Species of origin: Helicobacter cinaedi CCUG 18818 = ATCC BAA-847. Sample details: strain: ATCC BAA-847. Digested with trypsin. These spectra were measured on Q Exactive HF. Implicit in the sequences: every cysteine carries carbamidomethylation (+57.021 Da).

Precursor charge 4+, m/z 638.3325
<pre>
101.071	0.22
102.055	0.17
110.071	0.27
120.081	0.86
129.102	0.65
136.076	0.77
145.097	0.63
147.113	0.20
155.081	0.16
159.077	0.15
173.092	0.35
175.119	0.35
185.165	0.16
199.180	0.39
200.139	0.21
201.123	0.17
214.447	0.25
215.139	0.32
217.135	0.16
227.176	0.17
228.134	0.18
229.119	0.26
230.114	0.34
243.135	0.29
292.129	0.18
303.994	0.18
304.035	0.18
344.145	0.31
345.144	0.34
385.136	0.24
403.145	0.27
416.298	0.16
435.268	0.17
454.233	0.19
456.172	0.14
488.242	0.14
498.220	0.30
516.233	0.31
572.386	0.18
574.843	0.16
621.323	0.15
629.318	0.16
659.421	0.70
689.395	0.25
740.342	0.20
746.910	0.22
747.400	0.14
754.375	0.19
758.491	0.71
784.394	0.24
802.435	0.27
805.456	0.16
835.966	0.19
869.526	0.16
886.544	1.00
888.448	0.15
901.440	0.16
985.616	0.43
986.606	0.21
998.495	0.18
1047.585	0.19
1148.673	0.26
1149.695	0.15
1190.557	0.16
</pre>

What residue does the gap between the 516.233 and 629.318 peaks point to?
Taking the difference yields 113.085, in agreement with leucine or isoleucine (L/I), residue mass 113.084.

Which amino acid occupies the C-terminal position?
Arginine [R].

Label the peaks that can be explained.
175.119 = y1 +R; 416.298 = y3 +LK; 572.386 = y5 +GV; 659.421 = y6 +S; 758.491 = y7 +V; 886.544 = y8 +Q; 985.616 = y9 +V; 1148.673 = y10 +Y; 574.843 = y10(2+); 689.395 = y13(2+) +TGA; 746.910 = y14(2+) +D; 173.092 = b2 +TA; 403.145 = b4 +DD; 516.233 = b5 +L; 629.318 = b6 +I; 200.139 = y3-17(2+); 869.526 = y8-17; 435.268 = y8-17(2+); 802.435 = y15-17(2+); 155.081 = b2-18; 385.136 = b4-18; 498.220 = b5-18; 740.342 = b7-18; 145.097 = a2; 159.077 = internal TG; 199.180 = internal LI-28; 201.123 = internal DL-28; 215.139 = internal IE-28; 227.176 = internal LI; 228.134 = internal VQ; 229.119 = internal DL; 230.114 = internal TQ; 243.135 = internal IE; 292.129 = internal GAY; 344.145 = internal DDL; 345.144 = internal TQD; 101.071 = Q immonium; 102.055 = E immonium; 136.076 = Y immonium

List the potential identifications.
TADDLIEATQDTGAYVQVSGVLKR
Match confidence: 0.99

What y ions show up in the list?
y1, y3, y5, y6, y7, y8, y9, y10, y13 and y14.

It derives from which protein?
Aspartate ammonia-lyase (aspA, A0AAI8QH55), residues 260 to 283.

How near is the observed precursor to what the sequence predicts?
The m/z should be 638.3316 in theory, so the error is +1.4 ppm.